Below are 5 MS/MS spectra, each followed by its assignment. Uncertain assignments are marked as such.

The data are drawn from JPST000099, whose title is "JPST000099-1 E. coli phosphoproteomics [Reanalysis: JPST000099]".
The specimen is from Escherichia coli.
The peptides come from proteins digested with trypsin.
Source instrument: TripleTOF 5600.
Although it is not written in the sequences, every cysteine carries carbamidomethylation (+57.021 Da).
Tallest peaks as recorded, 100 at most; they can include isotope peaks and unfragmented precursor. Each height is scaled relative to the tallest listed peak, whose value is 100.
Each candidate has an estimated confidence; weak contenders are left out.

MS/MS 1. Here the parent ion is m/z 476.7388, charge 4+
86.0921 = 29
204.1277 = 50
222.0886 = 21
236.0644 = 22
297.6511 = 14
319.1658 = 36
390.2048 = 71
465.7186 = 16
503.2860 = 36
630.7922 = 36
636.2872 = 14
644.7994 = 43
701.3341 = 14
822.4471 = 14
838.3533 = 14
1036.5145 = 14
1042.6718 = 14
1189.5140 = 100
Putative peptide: DHDDVQQHVDVLLADGK
Estimated probability: 60%
Not ruled out: none found
Observed mass: 1902.926 Da
Explained peaks: 319.1658 (y3), 390.2048 (y4), 503.2860 (y5), 701.3341 (b12(2+))

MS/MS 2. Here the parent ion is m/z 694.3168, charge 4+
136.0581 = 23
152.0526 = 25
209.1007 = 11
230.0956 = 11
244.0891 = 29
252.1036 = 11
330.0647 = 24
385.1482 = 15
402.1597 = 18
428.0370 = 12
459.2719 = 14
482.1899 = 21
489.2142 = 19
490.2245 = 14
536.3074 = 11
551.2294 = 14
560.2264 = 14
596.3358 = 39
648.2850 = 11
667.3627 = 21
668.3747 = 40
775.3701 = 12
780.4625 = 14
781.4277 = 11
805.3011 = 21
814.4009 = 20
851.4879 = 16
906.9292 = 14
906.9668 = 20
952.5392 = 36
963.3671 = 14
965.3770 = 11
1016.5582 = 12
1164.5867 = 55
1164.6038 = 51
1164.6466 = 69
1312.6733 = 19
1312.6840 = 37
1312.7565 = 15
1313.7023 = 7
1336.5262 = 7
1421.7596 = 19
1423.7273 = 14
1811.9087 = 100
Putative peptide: SAQDSAENCPSGMQFPDTAIAHANVR
Estimated probability: 90%
Not ruled out: none found
Molecular formula: C113H176N36O42S2
Error: +7.1 ppm
Share of listed intensity explained: 39%
Observed mass: 2773.238 Da
Explained peaks: 459.2719 (y4), 596.3358 (y5), 667.3627 (y6), 780.4625 (y7), 851.4879 (y8), 952.5392 (y9), 1164.6038 (y11), 814.4009 (y15(2+)), 1811.9087 (y17), 402.1597 (b4), 560.2264 (b6), 963.3671 (b9), 1421.7596 (y13-H2O), 648.2850 (internal PSGMQF)

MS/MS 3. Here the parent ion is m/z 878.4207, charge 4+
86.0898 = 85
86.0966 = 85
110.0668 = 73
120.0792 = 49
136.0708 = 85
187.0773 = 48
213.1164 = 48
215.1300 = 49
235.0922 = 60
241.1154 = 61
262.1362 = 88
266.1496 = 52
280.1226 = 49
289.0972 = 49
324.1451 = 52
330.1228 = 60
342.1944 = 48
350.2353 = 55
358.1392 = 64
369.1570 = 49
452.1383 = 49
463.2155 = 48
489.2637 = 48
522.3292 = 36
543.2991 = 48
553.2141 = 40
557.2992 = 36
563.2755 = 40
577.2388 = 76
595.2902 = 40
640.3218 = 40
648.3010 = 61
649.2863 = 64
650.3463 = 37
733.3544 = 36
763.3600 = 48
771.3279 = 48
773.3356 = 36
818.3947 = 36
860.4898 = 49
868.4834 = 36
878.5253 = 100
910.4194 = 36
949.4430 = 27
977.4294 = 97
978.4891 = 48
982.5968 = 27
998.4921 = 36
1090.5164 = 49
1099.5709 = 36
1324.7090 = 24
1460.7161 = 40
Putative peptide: DDPAHINDVIVEAAISTILDCEDSVAAVDAEDK
Estimated probability: 90%
Not ruled out: none found
Molecular formula: C147H236N38O59S
Error: +5.2 ppm
Share of listed intensity explained: 25%
Observed mass: 3509.654 Da
Explained peaks: 262.1362 (y2), 577.2388 (y5), 818.3947 (y8), 649.2863 (b6), 977.4294 (b9), 1090.5164 (b10), 595.2902 (b11(2+)), 1460.7161 (b14), 280.1226 (y5-H2O(2+)), 648.3010 (internal PAHIND), 86.0966 (immonium L/I)

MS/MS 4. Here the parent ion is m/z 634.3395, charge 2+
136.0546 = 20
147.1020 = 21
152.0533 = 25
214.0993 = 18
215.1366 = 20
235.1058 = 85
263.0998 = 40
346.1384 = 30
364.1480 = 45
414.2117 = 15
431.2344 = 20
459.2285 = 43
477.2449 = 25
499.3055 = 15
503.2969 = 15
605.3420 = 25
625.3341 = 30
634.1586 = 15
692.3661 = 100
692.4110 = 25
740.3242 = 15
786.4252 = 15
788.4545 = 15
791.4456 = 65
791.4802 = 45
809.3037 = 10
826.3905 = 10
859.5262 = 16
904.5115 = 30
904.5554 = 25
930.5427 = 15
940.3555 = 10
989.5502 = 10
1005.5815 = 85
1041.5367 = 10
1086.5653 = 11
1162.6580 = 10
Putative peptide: DFTLVSVDLMK
Estimated probability: 99%
Not ruled out: none found
Molecular formula: C57H94N12O18S
Error: +9.0 ppm
Share of listed intensity explained: 58%
Observed mass: 1266.664 Da
Explained peaks: 605.3420 (y5), 692.3661 (y6), 791.4456 (y7), 904.5115 (y8), 1005.5815 (y9), 503.2969 (y9(2+)), 263.0998 (b2), 364.1480 (b3), 346.1384 (b3-H2O), 459.2285 (b4-H2O), 235.1058 (a2), 625.3341 (parent-H2O(2+))

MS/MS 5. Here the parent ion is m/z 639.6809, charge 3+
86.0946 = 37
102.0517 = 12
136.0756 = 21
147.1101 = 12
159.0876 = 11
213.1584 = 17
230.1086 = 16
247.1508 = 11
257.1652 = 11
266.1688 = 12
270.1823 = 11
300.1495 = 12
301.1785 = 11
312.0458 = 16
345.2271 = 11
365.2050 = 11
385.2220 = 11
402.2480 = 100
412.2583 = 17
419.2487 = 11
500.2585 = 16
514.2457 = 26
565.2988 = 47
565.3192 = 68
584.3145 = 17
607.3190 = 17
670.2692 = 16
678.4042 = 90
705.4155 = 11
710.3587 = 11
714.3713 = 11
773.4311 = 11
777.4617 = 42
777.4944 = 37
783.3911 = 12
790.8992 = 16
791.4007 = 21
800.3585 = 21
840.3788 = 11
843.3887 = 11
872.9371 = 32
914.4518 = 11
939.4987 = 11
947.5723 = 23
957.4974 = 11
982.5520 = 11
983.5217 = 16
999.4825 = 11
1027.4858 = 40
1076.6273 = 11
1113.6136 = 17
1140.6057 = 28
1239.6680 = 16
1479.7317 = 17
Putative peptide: LAVQNEWEGLVIYGAVR
Estimated probability: 99%
Not ruled out: none found
Molecular formula: C88H137N23O25
Error: +2.7 ppm
Share of listed intensity explained: 45%
Observed mass: 1916.021 Da
Explained peaks: 345.2271 (y3), 402.2480 (y4), 565.3192 (y5), 678.4042 (y6), 777.4617 (y7), 947.5723 (y9), 1076.6273 (y10), 412.2583 (b4), 1027.4858 (b9), 1239.6680 (b11), 257.1652 (y2-NH3), 385.2220 (y4-NH3), 270.1823 (internal GLV), 86.0946 (immonium L/I), 136.0756 (immonium Y)